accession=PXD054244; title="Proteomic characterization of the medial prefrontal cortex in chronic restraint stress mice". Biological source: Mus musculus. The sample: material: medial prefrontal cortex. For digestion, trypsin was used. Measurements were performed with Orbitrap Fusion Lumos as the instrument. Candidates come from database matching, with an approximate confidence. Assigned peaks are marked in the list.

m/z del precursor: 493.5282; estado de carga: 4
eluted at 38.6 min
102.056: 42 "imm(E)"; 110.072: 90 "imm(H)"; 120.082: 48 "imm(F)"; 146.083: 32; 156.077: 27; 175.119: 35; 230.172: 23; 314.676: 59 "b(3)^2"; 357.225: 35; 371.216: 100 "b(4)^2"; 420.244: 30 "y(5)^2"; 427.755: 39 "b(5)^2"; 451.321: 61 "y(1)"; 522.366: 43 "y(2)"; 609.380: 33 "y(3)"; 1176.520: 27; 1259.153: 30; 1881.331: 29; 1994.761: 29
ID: [TMTpro]-EHGLIFMETSAK[TMTpro]
Confidence: very high
PTMs: a TMTpro tag on the N-terminus and a TMTpro tag on K12; Formula: C76[13C]14H145N17[15N]4O25S; Monoisotopic mass: 1970.0792 Da; Precursor mass error: +2.3 ppm; Matched intensity: 67%; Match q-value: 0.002; Measured neutral mass: 1970.084 Da